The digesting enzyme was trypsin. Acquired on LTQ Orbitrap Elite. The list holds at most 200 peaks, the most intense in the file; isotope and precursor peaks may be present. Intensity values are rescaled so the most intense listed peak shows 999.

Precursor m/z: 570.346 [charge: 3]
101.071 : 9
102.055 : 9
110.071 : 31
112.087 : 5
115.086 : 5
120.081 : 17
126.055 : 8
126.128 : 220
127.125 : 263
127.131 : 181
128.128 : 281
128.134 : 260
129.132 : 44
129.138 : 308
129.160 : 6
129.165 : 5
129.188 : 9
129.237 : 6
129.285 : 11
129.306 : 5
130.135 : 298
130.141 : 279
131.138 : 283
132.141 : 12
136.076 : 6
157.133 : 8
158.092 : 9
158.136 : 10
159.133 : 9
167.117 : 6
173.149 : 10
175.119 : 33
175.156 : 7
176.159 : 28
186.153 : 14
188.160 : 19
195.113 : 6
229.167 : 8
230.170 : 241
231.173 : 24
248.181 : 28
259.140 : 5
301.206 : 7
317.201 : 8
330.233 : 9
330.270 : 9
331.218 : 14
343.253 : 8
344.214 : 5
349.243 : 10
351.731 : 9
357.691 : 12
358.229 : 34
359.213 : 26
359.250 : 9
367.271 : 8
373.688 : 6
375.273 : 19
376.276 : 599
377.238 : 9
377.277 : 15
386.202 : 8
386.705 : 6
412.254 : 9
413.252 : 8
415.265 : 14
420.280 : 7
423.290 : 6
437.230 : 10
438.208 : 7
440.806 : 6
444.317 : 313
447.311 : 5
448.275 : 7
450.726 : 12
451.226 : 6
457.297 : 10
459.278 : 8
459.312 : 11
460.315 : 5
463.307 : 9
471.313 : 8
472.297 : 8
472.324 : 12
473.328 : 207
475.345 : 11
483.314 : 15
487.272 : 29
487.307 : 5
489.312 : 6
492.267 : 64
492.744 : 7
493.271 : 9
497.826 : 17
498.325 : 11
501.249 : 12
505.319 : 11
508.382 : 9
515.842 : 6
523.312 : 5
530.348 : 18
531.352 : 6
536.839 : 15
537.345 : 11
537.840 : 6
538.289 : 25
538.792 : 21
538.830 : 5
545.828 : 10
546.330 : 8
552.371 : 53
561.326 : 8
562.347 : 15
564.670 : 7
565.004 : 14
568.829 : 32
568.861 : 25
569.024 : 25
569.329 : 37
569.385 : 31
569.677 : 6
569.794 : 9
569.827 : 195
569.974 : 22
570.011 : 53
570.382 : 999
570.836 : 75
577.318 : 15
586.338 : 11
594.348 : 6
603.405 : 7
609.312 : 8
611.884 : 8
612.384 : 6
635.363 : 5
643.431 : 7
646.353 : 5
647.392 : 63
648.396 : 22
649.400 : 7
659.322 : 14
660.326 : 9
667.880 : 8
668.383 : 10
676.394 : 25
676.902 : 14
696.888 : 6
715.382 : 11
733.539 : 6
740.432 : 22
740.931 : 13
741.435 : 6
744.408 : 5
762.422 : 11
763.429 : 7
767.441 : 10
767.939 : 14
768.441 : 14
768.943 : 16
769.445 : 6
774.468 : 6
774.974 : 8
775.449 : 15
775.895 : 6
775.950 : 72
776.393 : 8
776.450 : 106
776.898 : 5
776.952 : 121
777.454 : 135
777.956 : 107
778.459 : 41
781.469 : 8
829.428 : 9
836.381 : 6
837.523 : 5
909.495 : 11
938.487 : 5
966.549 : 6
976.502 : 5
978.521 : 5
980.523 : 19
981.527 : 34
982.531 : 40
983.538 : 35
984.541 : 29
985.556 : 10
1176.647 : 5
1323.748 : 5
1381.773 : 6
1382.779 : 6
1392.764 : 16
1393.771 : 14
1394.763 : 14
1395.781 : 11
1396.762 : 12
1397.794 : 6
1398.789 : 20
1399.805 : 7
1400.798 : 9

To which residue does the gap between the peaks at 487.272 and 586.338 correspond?
A gap of 99.066 fits valine (V), residue mass 99.068.

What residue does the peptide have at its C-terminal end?
K, lysine.

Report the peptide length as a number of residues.
Residue count: 8.

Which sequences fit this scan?
[TMT6plex]-QEVENFK[TMT6plex]K[TMT6plex] (prob. 0.99)

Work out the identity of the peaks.
Imm-Q 101.07, Imm-E 102.06, Imm-F 120.08, tag reporter 126.13, tag reporter 127.13, tag reporter 127.13, tag reporter 128.13, tag reporter 128.13, tag reporter 129.13, tag reporter 129.14, tag reporter 130.14, tag reporter 130.14, tag reporter 131.14, tag reporter 13C 132.14, tag ion 230.17, tag ion 13C 231.17, a1 330.23, b1 358.23, y1-17 359.25, y2^2+ 367.27, y1 376.28, y1 13C 377.28, y3^2+ 440.81, a2 459.28, b2 487.27, y4-17^2+ 489.31, y4^2+ 497.83, y4^2+ 13C 498.33, y5^2+ 562.35, prec-17^3+ 564.67, prec-17^3+ 13C 565.00, b3 586.34, y6^2+ 611.88, y6^2+ 13C 612.38, b4 715.38, y2 733.54, b5 829.43, b6 976.50

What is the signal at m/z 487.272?
Peak m/z 487.272 -> b2: the first 2 residues (QE), charge 1+.

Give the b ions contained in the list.
b1, b2, b3, b4, b5 and b6.